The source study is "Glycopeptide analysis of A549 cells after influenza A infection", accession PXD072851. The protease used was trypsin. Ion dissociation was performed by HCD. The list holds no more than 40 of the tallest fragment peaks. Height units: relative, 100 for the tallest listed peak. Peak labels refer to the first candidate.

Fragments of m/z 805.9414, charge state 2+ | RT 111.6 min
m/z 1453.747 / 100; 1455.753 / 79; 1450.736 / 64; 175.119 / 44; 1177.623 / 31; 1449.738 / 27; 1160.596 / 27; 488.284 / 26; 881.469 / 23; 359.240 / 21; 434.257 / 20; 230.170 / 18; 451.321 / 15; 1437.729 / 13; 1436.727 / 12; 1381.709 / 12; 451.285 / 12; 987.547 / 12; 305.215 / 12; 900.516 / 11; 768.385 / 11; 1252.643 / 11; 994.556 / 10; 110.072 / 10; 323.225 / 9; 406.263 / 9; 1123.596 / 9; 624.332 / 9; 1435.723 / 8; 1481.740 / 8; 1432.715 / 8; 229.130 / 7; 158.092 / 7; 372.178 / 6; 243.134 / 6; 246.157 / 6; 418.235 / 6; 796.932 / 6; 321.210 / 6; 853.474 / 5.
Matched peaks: 175.119 y1, 246.157 y2, 359.240 y3, 488.284 y4, 900.516 y8, 987.547 y9, 1177.623 y10, 434.257 b1, 624.332 b2, 768.385 b4, 881.469 b5, 994.556 b6, 1123.596 b7, 1252.643 b8, 158.092 y1-NH3, 229.130 y2-NH3, 1160.596 y10-NH3, 406.263 a1, 853.474 a5, 796.932 precursor-H2O(2+), 243.134 int. LE, 372.178 int. LEE, 305.215 cleaved tag
Peptide call: [TMTpro]-EW[Trp->Kynurenin]SGLLEELAR [90%]
PTMs: a TMTpro tag on the N-terminus and oxidation to kynurenine on W2
Explained intensity: 45%
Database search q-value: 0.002
Measured neutral mass: 1609.868 Da
Order not shown by the fragments: none